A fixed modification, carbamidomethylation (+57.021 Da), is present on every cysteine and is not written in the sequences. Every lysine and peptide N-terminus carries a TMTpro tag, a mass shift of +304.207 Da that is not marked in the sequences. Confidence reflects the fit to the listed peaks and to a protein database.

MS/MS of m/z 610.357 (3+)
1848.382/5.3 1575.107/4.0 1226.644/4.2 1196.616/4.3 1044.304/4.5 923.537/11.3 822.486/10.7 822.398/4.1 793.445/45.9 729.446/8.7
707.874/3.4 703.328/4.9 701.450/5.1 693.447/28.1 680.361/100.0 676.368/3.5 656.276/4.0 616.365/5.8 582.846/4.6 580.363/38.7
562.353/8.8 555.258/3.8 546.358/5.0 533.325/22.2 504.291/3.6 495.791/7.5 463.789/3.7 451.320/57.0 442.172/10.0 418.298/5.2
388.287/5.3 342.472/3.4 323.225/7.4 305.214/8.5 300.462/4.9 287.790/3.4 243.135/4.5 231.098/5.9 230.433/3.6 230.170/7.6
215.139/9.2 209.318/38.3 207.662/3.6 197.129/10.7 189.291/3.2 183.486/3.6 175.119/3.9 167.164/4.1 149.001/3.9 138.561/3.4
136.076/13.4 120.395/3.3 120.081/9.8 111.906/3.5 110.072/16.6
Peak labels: y1 +K 451.32, y2 +E 580.36, y3 +L 693.45, y4 +E 822.49, y5 +T 923.54, b1 +L 418.30, b2 +D 533.33, b3 +M(ox) 680.36, b4 +I 793.45, y2-18 562.35, b3-64 616.37, b4-64 729.45, internal LT-18 197.13, internal LT 215.14, internal TE 231.10, internal EL 243.14, tag ion 305.21
Candidates, best first:
* LDM(ox)ILTELEK: 0.99
Elemental formula: C69[13C]14H143N13[15N]4O25S
Theoretical neutral mass: 1828.0513 Da
Share of listed intensity explained: 62%
Backbone bonds with an ion: 9 of 9
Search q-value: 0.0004
Protein's organism: Python bivittatus
Observed mass: 1828.049 Da

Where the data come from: Biological source: Python bivittatus. The digesting enzyme was trypsin. Spectrometer: Q Exactive HF-X. Where isotope peaks gave a fragment's charge, it was converted to its singly charged m/z.